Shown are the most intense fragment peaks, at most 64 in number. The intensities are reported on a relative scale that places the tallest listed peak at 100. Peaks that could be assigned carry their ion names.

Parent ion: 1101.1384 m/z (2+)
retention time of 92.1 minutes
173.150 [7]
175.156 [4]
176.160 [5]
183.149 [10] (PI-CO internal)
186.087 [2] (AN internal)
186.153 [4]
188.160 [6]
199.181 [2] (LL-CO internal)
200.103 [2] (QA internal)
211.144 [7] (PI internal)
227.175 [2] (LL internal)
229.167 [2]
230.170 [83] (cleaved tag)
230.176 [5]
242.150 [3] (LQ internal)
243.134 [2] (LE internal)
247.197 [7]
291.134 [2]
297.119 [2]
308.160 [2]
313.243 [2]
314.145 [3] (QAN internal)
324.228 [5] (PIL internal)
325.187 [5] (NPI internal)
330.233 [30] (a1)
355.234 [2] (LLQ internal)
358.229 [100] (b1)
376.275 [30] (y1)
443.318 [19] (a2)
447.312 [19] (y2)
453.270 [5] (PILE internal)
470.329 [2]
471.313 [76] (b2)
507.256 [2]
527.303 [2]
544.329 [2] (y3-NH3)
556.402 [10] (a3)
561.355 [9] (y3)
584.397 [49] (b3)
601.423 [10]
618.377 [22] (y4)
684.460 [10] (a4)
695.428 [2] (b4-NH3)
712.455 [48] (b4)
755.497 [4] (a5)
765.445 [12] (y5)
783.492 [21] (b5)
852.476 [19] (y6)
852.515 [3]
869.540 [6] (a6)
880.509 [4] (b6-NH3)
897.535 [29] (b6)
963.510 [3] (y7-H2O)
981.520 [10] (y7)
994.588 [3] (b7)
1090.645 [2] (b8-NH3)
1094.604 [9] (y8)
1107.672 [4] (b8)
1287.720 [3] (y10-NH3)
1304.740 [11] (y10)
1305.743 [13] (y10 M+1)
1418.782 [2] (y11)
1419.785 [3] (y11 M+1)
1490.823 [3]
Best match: (+229.16)-QLLQANPILESFGNAK(+229.16) (almost certain)
Modifications: a TMT 6/10/11-plex tag on the N-terminus and a TMT 6/10/11-plex tag on K16; Monoisotopic mass: 2200.2621 Da; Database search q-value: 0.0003; Taxon: Mus musculus

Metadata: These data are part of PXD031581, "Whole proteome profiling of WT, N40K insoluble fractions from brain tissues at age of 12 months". The sample derives from Mus musculus. Conditions of this sample: run type: fraction series; material: hippocampus; time: 12 months of age; extract: RIPA-insoluble fraction (8 M urea, 2% SDS); tmt mix: wild type and N40K transgenic; fraction: 32. The proteins were cleaved with trypsin. Acquired on Q Exactive HF with HCD.